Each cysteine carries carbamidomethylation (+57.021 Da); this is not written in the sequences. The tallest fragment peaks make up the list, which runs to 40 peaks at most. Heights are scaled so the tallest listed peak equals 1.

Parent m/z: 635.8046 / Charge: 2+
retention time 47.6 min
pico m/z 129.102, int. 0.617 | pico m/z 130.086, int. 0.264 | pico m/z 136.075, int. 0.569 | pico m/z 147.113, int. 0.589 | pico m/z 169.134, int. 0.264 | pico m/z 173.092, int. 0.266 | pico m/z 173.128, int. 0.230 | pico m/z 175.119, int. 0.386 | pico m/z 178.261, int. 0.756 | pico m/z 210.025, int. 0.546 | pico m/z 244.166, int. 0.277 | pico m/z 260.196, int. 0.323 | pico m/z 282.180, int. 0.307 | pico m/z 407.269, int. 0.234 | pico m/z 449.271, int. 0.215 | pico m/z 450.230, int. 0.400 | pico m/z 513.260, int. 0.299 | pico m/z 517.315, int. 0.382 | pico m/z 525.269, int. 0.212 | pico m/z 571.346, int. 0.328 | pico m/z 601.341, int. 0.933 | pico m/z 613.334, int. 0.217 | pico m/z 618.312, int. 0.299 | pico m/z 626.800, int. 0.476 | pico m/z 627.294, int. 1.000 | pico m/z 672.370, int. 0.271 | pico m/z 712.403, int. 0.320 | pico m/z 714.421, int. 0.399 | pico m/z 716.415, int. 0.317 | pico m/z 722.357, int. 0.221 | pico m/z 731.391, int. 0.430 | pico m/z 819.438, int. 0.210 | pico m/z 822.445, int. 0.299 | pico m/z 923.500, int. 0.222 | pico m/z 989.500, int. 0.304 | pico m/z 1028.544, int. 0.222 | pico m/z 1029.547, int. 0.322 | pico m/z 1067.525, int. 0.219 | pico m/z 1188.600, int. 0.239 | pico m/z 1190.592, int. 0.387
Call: QCYFHQFLK
Match confidence: firm
Other contenders: none found
Molecular formula: C60H83N15O14S; Precursor mass error: -1.4 ppm; Share of listed intensity explained: 33%; Protein match: Amino acid transporter heavy chain SLC3A1 (Slc3a1, Q91WV7); Protein's organism: Mus musculus; Observed mass: 1269.595 Da; Order not shown by the fragments: Q1-Y3, H5-Q6
Fragment assignments: 129.102 = y1-H2O | 130.086 = y1-NH3 | 136.075 = imm Y | 147.113 = y1 | 260.196 = y2 | 407.269 = y3 | 517.315 = y4-H2O | 626.800 = precursor-H2O 2+ | 627.294 = precursor-NH3 2+ | 672.370 = y5 | 819.438 = y6
Likely co-fragmented peptide: VRPCVVYGGAEIGQQIR, charge 3, m/z 634.67; its peaks: 175.119 = y1 | 513.260 = b4 | 601.341 = y5 | 714.421 = y6 | 1028.544 = y10

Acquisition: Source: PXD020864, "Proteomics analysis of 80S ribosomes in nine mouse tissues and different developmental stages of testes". The biological source of the sample is Mus musculus. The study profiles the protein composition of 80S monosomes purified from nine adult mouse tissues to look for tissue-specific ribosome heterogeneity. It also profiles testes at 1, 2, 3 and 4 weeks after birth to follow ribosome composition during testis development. Recorded for this sample: material: kidney; time: adult; extract: 80S ribosome (monosome) proteins. Proteolysis: trypsin. The fragmentation method was HCD, and the measurements were made on Orbitrap Fusion Lumos.